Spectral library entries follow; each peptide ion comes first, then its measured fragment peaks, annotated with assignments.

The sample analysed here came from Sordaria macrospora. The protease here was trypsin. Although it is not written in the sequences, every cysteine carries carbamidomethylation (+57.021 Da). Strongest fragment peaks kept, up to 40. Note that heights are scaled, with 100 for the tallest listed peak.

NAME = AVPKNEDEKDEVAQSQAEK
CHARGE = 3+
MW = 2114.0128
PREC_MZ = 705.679
# ProductMz	RelativeIntensity	Ion
147.110	9.5
171.113	15.3	b2
226.155	21.1
240.134	6.3
258.144	5.5	y2-H2O
276.153	5.5	y2
301.792	6.5
347.193	7.5	y3
475.250	4.3	y4
562.283	25.0	y5
579.273	6.8
584.267	24.9	int. PKNED
593.274	3.5
616.957	4.0
648.973	11.4	y17^3+
649.311	100.0
673.317	6.5	y6-NH3
690.339	18.2	y6
713.303	11.1
761.379	63.9	y7
841.394	9.7
851.878	4.0	y15-NH3^2+
852.365	3.9
860.428	30.2
860.888	34.1
900.406	9.4
915.417	4.1	y16-H2O^2+
924.945	12.3
956.426	18.3
972.949	16.2	y17^2+
973.463	86.5
989.484	15.7	y9
1085.469	12.3
1104.516	24.5	y10
1184.535	26.2
1255.576	7.2	b11
1343.641	6.7	y12-H2O
1362.632	7.0
1362.656	13.6
1926.892	23.4	y17-H2O
Confidence in the match: confident, 99%

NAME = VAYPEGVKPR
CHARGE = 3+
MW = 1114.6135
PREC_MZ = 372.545
# ProductMz	RelativeIntensity	Ion
84.081	1.4	Imm-K-NH3
86.097	1.7
129.102	7.2
136.075	41.8	Imm-Y
143.118	31.2	a2
171.112	16.5	b2
175.119	2.5	y1
197.187	2.2
199.107	13.8	int. PE-CO
207.112	28.2	int. AY-CO
227.102	15.2	int. PE
233.129	6.0	int. YP-CO
235.107	6.4	int. AY
261.124	4.0	int. YP
272.171	9.1	y2
278.681	3.1	y5^2+
284.123	3.2	int. PEG
334.196	4.5	y6-H2O^2+
343.202	5.6	y6^2+
354.883	1.2
355.198	3.5
382.724	2.2	y7-H2O^2+
383.191	4.0	int. PEGV
391.729	100.0	y7^2+
400.267	11.1	y3
464.258	1.3	y8-H2O^2+
473.259	16.6	y8^2+
499.334	4.5	y4
508.779	1.7	y9^2+
539.328	1.1	y5-NH3
556.356	58.3	y5
667.385	2.7	y6-H2O
668.368	1.0	y6-NH3
685.400	44.3	y6
695.379	2.9
765.420	1.2	y7-NH3
782.451	51.7	y7
Confidence in the match: confident, 99%

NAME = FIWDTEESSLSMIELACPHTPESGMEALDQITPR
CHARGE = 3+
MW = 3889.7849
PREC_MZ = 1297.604
# ProductMz	RelativeIntensity	Ion
272.162	8.3
301.815	27.9
302.115	6.8	int. WD
373.219	9.5	y3
403.160	9.6	int. WDT
447.243	5.2	b3
562.269	5.9	b4
614.362	30.5	y5
913.507	4.8	y8
1020.464	11.0
1230.606	8.3	y11
1317.638	4.9	y12
1342.118	23.5	y24^2+
1399.149	15.1
1442.183	8.6	y26^2+
1442.672	22.0
1485.736	7.6
1486.175	34.8
1541.707	5.4	y28-NH3^2+
1543.742	100.0	y14
1545.728	4.4
1550.236	8.3	y28^2+
1550.699	15.1
1644.816	20.0	y15
1645.755	8.2
1665.276	5.4	y30^2+
1665.754	16.0
1722.775	8.6	y31^2+
1781.844	11.8	b15
1816.294	7.0
1816.841	4.9
1878.909	80.5	y17
2037.896	5.8
2038.937	5.2	y18
2108.931	5.0
2108.988	10.0
2223.052	13.1	y20
2352.065	31.0	y21
2465.174	22.3	y22
3228.426	23.1	y29
Confidence in the match: confident, 99%

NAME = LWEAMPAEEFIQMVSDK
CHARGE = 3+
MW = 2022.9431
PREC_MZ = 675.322
# ProductMz	RelativeIntensity	Ion
141.102	45.8	int. PA-CO
147.113	29.4	y1
169.097	24.9	int. PA
187.086	12.8
201.087	16.7	int. EA
233.164	18.5
242.149	18.8	int. IQ
259.092	17.0	int. EE
262.140	21.6	y2
272.175	26.8	a2
298.140	38.4	int. PAE
300.170	47.4	b2
317.175	15.0
332.128	8.2	int. EAM
349.171	100.0	y3
359.173	10.4	int. QMV
373.188	10.7	int. IQM
387.165	24.2	int. WEA
389.217	12.8	int. FIQ
427.181	52.3	int. PAEE
429.212	21.5	b3
445.207	9.8
448.239	46.1	y4
500.250	46.1	b4
555.293	19.5
574.247	14.2	int. PAEEF
579.280	67.7	y5
603.297	14.5	a5
631.286	68.3	b5
687.334	13.6	int. PAEEFI
689.328	18.3	y6-H2O
690.316	58.9	y6-NH3
707.338	85.9	y6
820.423	87.5	y7
928.418	11.8	b8
967.492	64.6	y8
1057.449	28.2
1096.513	14.2
1097.528	20.1
1225.564	21.8	y10
Confidence in the match: confident, 99%

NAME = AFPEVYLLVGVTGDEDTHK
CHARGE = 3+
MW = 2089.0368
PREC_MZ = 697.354
# ProductMz	RelativeIntensity	Ion
175.119	17.5
191.118	44.1	a2
199.108	10.6	int. PE-CO
219.113	10.8	b2
227.102	32.5	int. PE
227.175	5.7	int. LL
277.155	5.7	int. YL
284.171	6.1	y2
301.805	11.7
326.171	29.8	int. PEV
376.224	8.4	int. VYL
385.218	11.2	y3
390.239	5.6	int. YLL
407.737	5.8
436.250	5.3
451.696	17.7	y8^2+
489.235	12.8	int. PEVY
489.307	7.9	int. VYLL
497.302	14.3
574.325	11.1
602.318	36.3	int. PEVYL
629.287	11.6	y5
637.345	5.3
680.352	16.1
687.410	14.0
715.403	59.1	int. PEVYLL
744.317	10.9	y6
772.428	5.6
783.324	6.2	y7-H2O
801.338	48.5	y7
814.469	9.1
871.494	21.9
884.371	12.4	y8-H2O
902.382	89.0	y8
1001.448	13.4	y9
1040.461	13.4	y10-H2O
1058.481	100.0	y10
1157.538	42.6	y11
1270.628	24.9	y12
1383.707	8.9	y13
Confidence in the match: confident, 99%

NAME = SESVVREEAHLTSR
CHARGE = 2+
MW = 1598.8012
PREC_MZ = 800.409
# ProductMz	RelativeIntensity	Ion
126.454	4.2
175.119	21.3	y1
196.892	12.6
217.081	3.4	b2
286.101	3.9	b3-H2O
301.788	3.9
304.113	7.8	b3
363.200	5.4	y3
385.173	12.6	b4-H2O
403.189	3.9	b4
476.280	4.5	y4
548.776	6.2
562.774	12.1	b10^2+
605.324	3.6
613.343	7.5	y5
658.355	5.2	b6
683.860	3.9	y12-NH3^2+
684.374	19.3	y6
692.371	63.7	y12^2+
761.385	3.6
770.388	21.3
778.399	23.2
785.408	6.3
787.387	3.7	b7
791.897	7.1	p-NH3^2+
813.425	13.3	y7
916.439	28.0	b8
924.444	3.7	y8-H2O
942.467	20.7	y8
976.418	4.5
987.473	13.9	b9
1081.539	18.0	y9-NH3
1124.533	10.6	b10
1180.604	9.6	y10-NH3
1237.612	11.7	b11
1397.702	5.8
1407.680	7.0	b13-H2O
1443.699	11.1
1581.784	100.0
1612.297	3.9
Confidence in the match: confident, 99%